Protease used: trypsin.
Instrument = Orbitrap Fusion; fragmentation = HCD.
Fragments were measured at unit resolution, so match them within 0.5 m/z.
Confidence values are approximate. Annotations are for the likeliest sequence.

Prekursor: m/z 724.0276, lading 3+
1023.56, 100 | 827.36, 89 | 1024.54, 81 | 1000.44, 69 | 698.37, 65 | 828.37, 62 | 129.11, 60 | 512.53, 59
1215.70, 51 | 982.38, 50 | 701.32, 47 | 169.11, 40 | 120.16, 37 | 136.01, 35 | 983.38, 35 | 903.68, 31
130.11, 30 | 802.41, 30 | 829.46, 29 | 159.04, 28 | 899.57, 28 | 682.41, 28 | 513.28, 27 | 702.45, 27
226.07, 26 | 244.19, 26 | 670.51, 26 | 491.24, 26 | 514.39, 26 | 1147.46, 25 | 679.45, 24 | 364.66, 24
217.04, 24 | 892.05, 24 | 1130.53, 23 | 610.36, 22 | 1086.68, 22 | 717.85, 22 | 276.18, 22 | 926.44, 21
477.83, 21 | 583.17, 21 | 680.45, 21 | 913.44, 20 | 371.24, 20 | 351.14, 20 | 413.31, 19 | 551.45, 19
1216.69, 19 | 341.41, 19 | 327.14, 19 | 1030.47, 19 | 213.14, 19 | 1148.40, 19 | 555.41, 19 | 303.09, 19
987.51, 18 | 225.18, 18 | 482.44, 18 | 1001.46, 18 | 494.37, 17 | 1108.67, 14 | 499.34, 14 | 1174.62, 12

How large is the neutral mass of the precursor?
With 1.00728 as the proton mass, (m/z − 1.00728) × 3 = 2169.061 Da.

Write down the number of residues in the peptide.
20 residues.

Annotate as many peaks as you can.
y2 +QR at 303.09, y4 +PL at 513.28, y6 +GQ at 698.37, y7 +E at 827.36, y8 +V at 926.44, y9 +P at 1023.56, y9++ at 512.53, b9 at 913.44, b10 +S at 1000.44, b11 +F at 1147.46, b2-NH3 at 213.14, b10-H2O at 982.38, imm F at 120.16, b10-H2O 13C at 983.38, b10 13C at 1001.46, y9 13C at 1024.54, b11 13C at 1148.40

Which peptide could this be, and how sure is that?
1. TQHPGSASFSFPVEGQPLQR (prob. 99%)

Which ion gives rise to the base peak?
The ion observed at m/z 1023.56 is y9. It represents the last 9 residues (PVEGQPLQR), charge 1+.

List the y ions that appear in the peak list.
y2, y4, y6, y7, y8 and y9.

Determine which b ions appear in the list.
b9, b10 and b11.